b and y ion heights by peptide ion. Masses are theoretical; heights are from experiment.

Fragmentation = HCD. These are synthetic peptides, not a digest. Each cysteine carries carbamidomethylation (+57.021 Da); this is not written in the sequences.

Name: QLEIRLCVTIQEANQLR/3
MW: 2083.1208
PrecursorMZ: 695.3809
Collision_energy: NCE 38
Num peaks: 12
175.119 999 y1
242.150 261 b2
288.203 119 y2
371.193 69 b3
530.305 98 y4
601.342 592 y5
730.384 579 y6
858.443 732 y7
921.996 271 y15^2
971.527 346 y8
1072.575 127 y9
1113.609 95 b9

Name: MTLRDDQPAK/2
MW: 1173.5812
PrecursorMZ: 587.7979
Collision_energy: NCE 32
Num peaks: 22
147.113 334 y1
218.150 94 y2
233.095 59 b2
315.203 458 y3
366.671 8 b6^2
430.700 164 b7^2
443.261 97 y4
471.754 17 y8^2
479.227 58 b8^2
502.281 36 b4
514.745 10 b9^2
522.278 38 y9^2
558.288 73 y5
617.308 121 b5
673.315 24 y6
732.334 674 b6
829.416 16 y7
860.393 999 b7
942.500 30 y8
957.446 10 b8
1028.483 285 b9
1043.548 27 y9

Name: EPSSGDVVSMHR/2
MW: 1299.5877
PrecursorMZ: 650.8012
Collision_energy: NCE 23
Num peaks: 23
175.119 246 y1
227.103 64 b2
312.178 304 y2
314.135 35 b3
364.697 33 y6^2
401.167 31 b4
443.218 159 y3
450.721 126 y8^2
458.188 40 b5
494.237 186 y9^2
530.250 999 y4
537.753 626 y10^2
573.215 79 b6
586.280 638 y11^2
629.319 710 y5
672.284 85 b7
728.387 452 y6
771.352 92 b8
843.414 204 y7
900.436 411 y8
987.468 135 y9
1074.500 265 y10
1126.483 69 b11

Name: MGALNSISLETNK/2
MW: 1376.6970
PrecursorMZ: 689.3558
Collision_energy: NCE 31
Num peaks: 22
147.113 55 y1
189.069 460 b2
260.106 999 b3
261.156 146 y2
362.203 286 y3
373.190 66 b4
487.233 38 b5
491.246 209 y4
503.264 6 y9^2
559.806 6 y10^2
574.265 30 b6
604.330 157 y5
687.349 68 b7
691.362 625 y6
774.381 7 b8
804.446 280 y7
891.478 377 y8
1005.521 543 y9
1016.508 14 b10
1118.605 152 y10
1189.642 39 y11
1246.664 108 y12

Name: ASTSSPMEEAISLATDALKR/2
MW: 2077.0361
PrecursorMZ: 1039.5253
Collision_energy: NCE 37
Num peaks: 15
159.076 74 b2
175.119 428 y1
487.335 499 y4
602.362 78 y5
703.410 160 y6
774.447 324 y7
822.935 62 y15^2
887.531 226 y8
974.563 999 y9
1087.647 478 y10
1158.684 463 y11
1287.727 324 y12
1416.769 265 y13
1547.810 130 y14
1644.863 550 y15

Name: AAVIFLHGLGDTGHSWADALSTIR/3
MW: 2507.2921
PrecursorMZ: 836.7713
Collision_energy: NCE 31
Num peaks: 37
143.081 86 b2
175.119 231 y1
242.150 712 b3
288.203 51 y2
355.234 393 b4
476.283 134 y4
502.302 313 b5
589.367 71 y5
615.386 133 b6
628.823 153 y11^2
657.333 45 y12^2
660.404 358 y6
695.367 217 b14^2
707.857 249 y13^2
738.883 203 b15^2
752.445 177 b7
775.431 355 y7
793.882 144 y15^2
831.923 44 b16^2
846.468 472 y8
850.424 99 y16^2
867.442 48 b17^2
878.934 762 y17^2
922.551 52 b9
924.955 70 b18^2
947.464 999 y18^2
960.474 59 b19^2
1004.006 357 y19^2
1032.547 451 y9
1077.540 632 y20^2
1094.599 164 b11
1119.579 480 y10
1134.082 264 y21^2
1183.616 61 y22^2
1252.668 146 b13
1256.638 58 y11
1414.707 61 y13

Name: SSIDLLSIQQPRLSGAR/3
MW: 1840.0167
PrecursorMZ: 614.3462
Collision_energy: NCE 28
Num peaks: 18
175.071 73 b2
175.119 16 y1
288.155 23 b3
378.727 42 y7^2
403.182 153 b4
442.757 51 y8^2
503.294 5 y5
506.786 141 y9^2
516.266 78 b5
563.328 182 y10^2
606.844 999 y11^2
629.350 27 b6
663.386 943 y12^2
716.383 11 b7
719.928 354 y13^2
777.442 752 y14^2
833.984 119 y15^2
877.500 8 y16^2

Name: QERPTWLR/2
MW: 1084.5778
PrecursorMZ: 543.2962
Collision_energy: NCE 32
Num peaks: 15
175.119 942 y1
258.108 49 b2
288.203 131 y2
336.695 212 y5^2
399.698 46 b6^2
414.210 252 b3
414.746 507 y6^2
456.240 22 b7^2
474.282 128 y3
479.267 87 y7^2
575.330 81 y4
612.310 136 b5
672.383 999 y5
798.389 347 b6
911.473 522 b7